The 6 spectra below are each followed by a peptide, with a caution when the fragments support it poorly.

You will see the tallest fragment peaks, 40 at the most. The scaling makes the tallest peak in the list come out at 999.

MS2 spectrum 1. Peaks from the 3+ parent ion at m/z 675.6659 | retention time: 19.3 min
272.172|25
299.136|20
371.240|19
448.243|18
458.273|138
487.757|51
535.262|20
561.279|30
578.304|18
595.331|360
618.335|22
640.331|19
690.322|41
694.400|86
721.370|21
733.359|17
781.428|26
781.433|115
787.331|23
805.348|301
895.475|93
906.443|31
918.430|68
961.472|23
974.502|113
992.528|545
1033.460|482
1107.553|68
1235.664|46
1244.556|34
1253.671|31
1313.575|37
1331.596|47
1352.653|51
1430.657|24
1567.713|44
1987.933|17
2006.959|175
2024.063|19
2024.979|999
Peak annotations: 272.172 -> y2 +PR, 371.240 -> y3 +V, 458.273 -> y4 +S, 595.331 -> y5 +H, 694.400 -> y6 +V, 781.433 -> y7 +S, 895.475 -> y8 +N, 448.243 -> y8++, 992.528 -> y9 +P, 1107.553 -> y10 +D, 561.279 -> b4, 690.322 -> b5 +E, 805.348 -> b6 +D, 918.430 -> b7 +I, 1033.460 -> b8 +D, 1244.556 -> b10 +PN, 1331.596 -> b11 +S, 1430.657 -> b12 +V, 1567.713 -> b13 +H, 578.304 -> y5-NH3, 787.331 -> b6-H2O, 1313.575 -> b11-H2O, 2024.979 -> p, 299.136 -> internal PNS, 535.262 -> internal PNSVH
Match: (+57.02)-FRAEEDIDPNSVHSVPR (prob. 0.60); FRAE(+57.02)EDIDPNSVHSVPR (prob. 0.10)
Localization is not certain.

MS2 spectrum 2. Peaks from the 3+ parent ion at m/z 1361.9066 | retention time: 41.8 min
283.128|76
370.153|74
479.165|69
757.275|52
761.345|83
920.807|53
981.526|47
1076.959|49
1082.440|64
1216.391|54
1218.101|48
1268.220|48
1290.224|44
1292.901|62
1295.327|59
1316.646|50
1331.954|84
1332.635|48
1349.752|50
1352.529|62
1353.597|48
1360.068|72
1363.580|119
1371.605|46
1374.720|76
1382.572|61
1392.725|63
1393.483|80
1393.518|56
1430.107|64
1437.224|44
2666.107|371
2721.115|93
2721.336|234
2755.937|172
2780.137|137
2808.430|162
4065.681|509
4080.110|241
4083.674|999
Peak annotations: 283.128 -> y2 +TY, 1082.440 -> y11, 761.345 -> y14++ +RPW, 2666.107 -> y24, 2780.137 -> y25 +N, 479.165 -> b3 +(+57.02)-NFC(+57.02), 1360.068 -> b23++, 4083.674 -> p
Match: (+57.02)-NFC(+57.02)YGGISNFSNPGC(+57.02)C(+57.02)YGSSLYRPWGSGSGFGYSTY (prob. 0.30)

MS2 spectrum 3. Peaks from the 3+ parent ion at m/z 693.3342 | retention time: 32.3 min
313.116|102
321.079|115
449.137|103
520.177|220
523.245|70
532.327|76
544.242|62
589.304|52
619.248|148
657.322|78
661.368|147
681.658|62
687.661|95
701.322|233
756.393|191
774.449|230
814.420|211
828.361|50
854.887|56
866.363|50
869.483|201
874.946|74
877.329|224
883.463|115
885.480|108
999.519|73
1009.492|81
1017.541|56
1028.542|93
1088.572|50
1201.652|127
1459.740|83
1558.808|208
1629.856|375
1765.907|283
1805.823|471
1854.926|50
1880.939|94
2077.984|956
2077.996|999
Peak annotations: 1088.572 -> y9, 1201.652 -> y10 +I, 1459.740 -> y12 +EE, 619.248 -> b6, 877.329 -> b8 +EE, 687.661 -> p-NH3+++, 2077.984 -> p
Match: VSSEESEEIPPFHPLHPF (prob. 0.50)

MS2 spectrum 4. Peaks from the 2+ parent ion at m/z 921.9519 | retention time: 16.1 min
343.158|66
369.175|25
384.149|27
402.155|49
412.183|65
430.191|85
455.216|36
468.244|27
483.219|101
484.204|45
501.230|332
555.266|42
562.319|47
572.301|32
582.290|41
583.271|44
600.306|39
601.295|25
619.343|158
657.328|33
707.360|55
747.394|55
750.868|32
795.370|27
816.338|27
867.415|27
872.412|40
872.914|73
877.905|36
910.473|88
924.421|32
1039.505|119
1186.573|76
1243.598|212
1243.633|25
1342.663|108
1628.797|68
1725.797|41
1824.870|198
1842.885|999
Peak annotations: 562.319 -> y4, 619.343 -> y5 +G, 747.394 -> y6 +Q, 910.473 -> y7 +Y, 1039.505 -> y8 +E, 1186.573 -> y9 +F, 1243.598 -> y10 +G, 1342.663 -> y11 +V, 707.360 -> y12++ +A, 750.868 -> y13++ +S, 1628.797 -> y14 +Q, 872.412 -> y15++ +D, 343.158 -> b3 +VDQ, 430.191 -> b4 +S, 501.230 -> b5 +A, 600.306 -> b6 +V, 657.328 -> b7 +G, 1725.797 -> y15-H2O, 412.183 -> b4-H2O, 483.219 -> b5-H2O, 484.204 -> b5-NH3, 582.290 -> b6-H2O, 583.271 -> b6-NH3, 572.301 -> a6, 1842.885 -> p, 872.914 -> y15++ isotope
Match: VDQSAVGFEYQGK(+57.02)TEK (prob. 0.45); VDQSAVGFEYQGKTE(+57.02)K (prob. 0.25)
Localization is not certain.

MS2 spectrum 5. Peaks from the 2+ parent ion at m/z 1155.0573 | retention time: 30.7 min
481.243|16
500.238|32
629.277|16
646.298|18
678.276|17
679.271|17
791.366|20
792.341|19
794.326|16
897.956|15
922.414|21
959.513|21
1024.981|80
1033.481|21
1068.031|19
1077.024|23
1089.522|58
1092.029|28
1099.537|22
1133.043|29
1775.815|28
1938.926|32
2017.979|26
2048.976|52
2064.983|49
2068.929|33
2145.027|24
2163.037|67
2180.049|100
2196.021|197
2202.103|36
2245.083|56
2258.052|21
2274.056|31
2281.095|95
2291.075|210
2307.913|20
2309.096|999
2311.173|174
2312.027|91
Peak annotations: 1938.926 -> y17, 2180.049 -> y19 +QI, 2163.037 -> y19-NH3
Match: QQIYLEMAQLSGLEESAQNR with an M+1 precursor (prob. 0.20); QQ(+0.98)IYLEMAQLSGLEESAQNR (prob. 0.15); Q(+0.98)QIYLEMAQLSGLEESAQNR (prob. 0.05); QQIYLEMAQLSGLEESAQN(+0.98)R (prob. 0.05)
A deamidated peptide is hard to tell from a heavier isotope of the unmodified one.

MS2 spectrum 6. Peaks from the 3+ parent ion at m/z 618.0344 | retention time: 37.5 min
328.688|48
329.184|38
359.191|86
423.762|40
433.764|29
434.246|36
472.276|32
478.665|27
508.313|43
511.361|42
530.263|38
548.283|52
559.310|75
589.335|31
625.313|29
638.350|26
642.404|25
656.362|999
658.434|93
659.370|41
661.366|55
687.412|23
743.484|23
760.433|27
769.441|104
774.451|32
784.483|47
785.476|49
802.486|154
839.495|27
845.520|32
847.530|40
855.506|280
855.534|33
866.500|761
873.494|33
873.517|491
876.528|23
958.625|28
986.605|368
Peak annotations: 359.191 -> y3 +PDK, 472.276 -> y4 +L, 559.310 -> y5 +S, 656.362 -> y6 +P, 328.688 -> y6++, 769.441 -> y7 +I, 866.500 -> y8 +P, 511.361 -> b4, 658.434 -> b5 +F, 802.486 -> b7 +GS, 873.517 -> b8 +A, 986.605 -> b9 +I, 638.350 -> y6-H2O, 589.335 -> y12-NH3++, 784.483 -> b7-H2O, 855.506 -> b8-H2O, 329.184 -> internal GSAI, 508.313 -> internal PIPSL
Match: (+57.02)-LLVKFGSAIPIPSLPDK (prob. 0.65); LLVK(+57.02)FGSAIPIPSLPDK (prob. 0.05)
Localization is not certain.

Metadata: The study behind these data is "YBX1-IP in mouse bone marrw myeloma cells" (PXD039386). The biological material was derived from Mus musculus. Cell lysis, YBX1 immunoprecipitation, SDS-PAGE, in-gel reduction (DTT), alkylation (iodoacetamide) and trypsin digestion, peptide extraction with acetonitrile/formic acid; LC-MS/MS on Q Exactive HF. Sample conditions: material: bone marrow myeloma cells; treatment: immunoprecipitation with anti-YBX1 antibody; extract: YBX1 immunoprecipitate, in-gel trypsin digest. The protease here was trypsin. Recorded with CID fragmentation (instrument: Q Exactive HF).